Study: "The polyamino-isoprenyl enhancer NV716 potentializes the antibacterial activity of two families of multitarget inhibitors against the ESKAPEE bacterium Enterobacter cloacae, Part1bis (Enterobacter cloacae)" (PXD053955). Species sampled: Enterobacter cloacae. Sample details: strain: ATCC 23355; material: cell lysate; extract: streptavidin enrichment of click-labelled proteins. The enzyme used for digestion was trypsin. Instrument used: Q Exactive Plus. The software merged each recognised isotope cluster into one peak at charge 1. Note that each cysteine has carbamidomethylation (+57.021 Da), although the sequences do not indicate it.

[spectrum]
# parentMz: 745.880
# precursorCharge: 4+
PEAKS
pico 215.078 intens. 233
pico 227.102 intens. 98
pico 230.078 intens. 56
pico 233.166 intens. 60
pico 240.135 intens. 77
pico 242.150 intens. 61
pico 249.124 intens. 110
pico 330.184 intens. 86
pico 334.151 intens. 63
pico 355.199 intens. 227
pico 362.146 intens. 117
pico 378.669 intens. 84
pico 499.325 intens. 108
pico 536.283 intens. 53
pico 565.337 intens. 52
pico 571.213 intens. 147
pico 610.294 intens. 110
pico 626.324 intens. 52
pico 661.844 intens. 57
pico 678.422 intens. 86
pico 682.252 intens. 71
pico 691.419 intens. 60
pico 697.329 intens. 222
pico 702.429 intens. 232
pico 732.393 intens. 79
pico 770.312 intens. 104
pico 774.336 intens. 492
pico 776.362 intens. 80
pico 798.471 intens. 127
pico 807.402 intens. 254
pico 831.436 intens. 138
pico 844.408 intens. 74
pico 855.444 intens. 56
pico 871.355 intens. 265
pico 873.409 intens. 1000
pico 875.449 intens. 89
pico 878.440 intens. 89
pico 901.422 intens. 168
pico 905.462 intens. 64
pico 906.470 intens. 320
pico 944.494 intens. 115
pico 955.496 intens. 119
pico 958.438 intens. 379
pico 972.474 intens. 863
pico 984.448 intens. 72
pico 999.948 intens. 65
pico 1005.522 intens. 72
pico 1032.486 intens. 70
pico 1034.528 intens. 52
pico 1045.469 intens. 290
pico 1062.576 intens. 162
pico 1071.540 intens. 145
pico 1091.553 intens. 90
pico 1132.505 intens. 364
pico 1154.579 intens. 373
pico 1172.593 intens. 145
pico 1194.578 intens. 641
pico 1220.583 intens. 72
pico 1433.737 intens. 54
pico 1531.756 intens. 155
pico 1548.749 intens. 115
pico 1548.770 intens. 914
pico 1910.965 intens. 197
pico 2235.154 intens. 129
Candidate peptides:
* RGESGGTEVVVTFIPEKPLITAQGENHD (confidence 90%)
Modifications: none | Matched intensity: 55% | Bond coverage: 13 of 27 | Protein's organism: Enterobacter cloacae | Observed mass: 2979.491 Da | Residues the ladder does not order: R1-E8, P15-E16, P18-L19, A22-Q23, G24-D28
Assigned peaks:
int PE: 227.102
int TF: 249.124
int PEK: 355.199
b8-H2O^2: 378.669
b11^2: 536.283
int PEKPL: 565.337
y5: 571.213
y12^2: 661.844
int PEKPLI: 678.422
y6-NH3: 682.252
y7: 770.312
b8: 774.336
y15^2: 831.436
y8: 871.355
b9: 873.409
y17^2: 955.496
b10: 972.474
y9: 984.448
b11: 1071.540
b12-H2O: 1154.579
b12: 1172.593
y11: 1194.578
y14-NH3: 1531.756
y14: 1548.770